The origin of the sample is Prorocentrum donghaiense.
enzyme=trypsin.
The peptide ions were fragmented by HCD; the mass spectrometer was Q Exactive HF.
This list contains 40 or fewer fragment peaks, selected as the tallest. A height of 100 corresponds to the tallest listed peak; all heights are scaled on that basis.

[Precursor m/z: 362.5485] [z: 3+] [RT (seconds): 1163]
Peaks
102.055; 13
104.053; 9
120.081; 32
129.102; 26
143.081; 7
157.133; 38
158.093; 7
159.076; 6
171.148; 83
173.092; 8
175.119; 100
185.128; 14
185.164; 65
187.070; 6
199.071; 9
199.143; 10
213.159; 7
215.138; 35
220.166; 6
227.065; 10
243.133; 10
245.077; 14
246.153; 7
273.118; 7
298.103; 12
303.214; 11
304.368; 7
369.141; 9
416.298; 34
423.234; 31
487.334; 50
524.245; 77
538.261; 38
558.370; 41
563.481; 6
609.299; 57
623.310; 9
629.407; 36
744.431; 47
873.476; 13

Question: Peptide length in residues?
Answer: A total of 10 residues.

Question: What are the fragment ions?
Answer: 102.06 -> imm. E, 143.08 -> internal AA, 157.13 -> internal AL-CO, 158.09 -> y1-NH3, 159.08 -> internal DA-CO, 175.12 -> y1, 185.13 -> internal AL, 185.16 -> a2, 187.07 -> internal DA, 213.16 -> b2, 215.14 -> internal LE-CO, 227.07 -> internal ED-H2O, 243.13 -> internal LE, 245.08 -> internal ED, 303.21 -> y2, 416.30 -> y3, 487.33 -> y4, 558.37 -> y5, 629.41 -> y6, 744.43 -> y7, 873.48 -> y8

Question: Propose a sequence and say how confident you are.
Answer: VLEDAAALKR
Confidence in the match: 0.99